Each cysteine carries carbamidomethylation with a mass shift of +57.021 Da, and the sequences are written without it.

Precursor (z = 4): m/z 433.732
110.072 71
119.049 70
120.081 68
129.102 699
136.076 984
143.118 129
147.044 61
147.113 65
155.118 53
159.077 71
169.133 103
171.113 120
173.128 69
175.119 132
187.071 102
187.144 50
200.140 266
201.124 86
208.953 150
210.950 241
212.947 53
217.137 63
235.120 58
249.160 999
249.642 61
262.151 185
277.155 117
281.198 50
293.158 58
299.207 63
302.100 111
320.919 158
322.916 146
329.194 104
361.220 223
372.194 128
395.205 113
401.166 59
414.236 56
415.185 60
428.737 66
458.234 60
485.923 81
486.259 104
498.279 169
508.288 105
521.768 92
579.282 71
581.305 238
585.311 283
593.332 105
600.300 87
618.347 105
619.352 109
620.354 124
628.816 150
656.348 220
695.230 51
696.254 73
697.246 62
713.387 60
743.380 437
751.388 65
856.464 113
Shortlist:
* YIAKVDGEISASHVSR	0.99
Chemical formula: C75H122N22O25 | Calculated mass: 1730.8951 Da | Share of listed intensity explained: 61% | From protein: Ropporin-1A (ROPN1, Q9HAT0) | Organism: Homo sapiens | Order taken from the database: Y1-I2, A3-K4, G7-E8
Peak assignments:
175.12  y1 +R
262.15  y2 +S
361.22  y3 +V
498.28  y4 +H
249.64  y4^2+
585.31  y5 +S
293.16  y5^2+
656.35  y6 +A
743.38  y7 +S
372.19  y7^2+
856.46  y8 +I
428.74  y8^2+
521.77  y10^2+ +GE
579.28  y11^2+ +D
628.82  y12^2+ +V
485.92  y14^3+ +AK
277.16  b2 +YI
486.26  b9-H2O^2+
249.16  a2
159.08  internal-SA
173.13  internal-IS-CO
187.07  internal-GE
200.14  internal-AK
201.12  internal-IS
299.21  internal-AKV
302.10  internal-DGE
395.21  internal-ASHV
401.17  internal-VDGE
414.24  internal-AKVD
415.19  internal-DGEI
110.07  immonium H
136.08  immonium Y

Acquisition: Source organism: Homo sapiens. Fragmentation technique: HCD.